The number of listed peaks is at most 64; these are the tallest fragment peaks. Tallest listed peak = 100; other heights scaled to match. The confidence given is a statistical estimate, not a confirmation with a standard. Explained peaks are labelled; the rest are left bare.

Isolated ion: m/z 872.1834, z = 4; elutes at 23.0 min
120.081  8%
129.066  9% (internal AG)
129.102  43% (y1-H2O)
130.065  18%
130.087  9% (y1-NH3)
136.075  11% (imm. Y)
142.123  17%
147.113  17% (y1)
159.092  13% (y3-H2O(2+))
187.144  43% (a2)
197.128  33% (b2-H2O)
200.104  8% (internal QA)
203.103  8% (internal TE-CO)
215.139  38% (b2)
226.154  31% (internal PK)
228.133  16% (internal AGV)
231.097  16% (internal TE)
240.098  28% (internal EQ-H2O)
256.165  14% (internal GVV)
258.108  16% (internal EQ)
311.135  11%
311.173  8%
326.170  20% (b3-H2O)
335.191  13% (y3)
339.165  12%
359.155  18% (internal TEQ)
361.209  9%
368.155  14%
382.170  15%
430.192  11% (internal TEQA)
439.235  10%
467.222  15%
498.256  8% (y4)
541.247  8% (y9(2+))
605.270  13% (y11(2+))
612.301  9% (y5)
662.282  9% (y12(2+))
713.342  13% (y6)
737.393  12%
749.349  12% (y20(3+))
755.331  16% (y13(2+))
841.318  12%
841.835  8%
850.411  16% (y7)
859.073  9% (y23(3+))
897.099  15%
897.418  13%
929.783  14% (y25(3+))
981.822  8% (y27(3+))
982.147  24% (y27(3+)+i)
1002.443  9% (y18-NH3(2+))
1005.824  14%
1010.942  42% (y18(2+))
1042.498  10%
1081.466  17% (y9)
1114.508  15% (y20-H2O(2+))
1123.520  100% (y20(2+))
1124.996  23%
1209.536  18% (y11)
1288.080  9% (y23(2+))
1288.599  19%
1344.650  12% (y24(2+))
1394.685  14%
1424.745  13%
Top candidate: ITEQAGVVLTLDPKPIEGDWNGAGC[Propionamide]HTNYSTK
Probability correct: 0.75

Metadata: Sample source (organism): Arabidopsis thaliana. The sample: material: anthers; time: flower stage 12-15; extract: immunoprecipitate. Protein digestion was performed with trypsin. Recorded with HCD fragmentation (instrument: LTQ).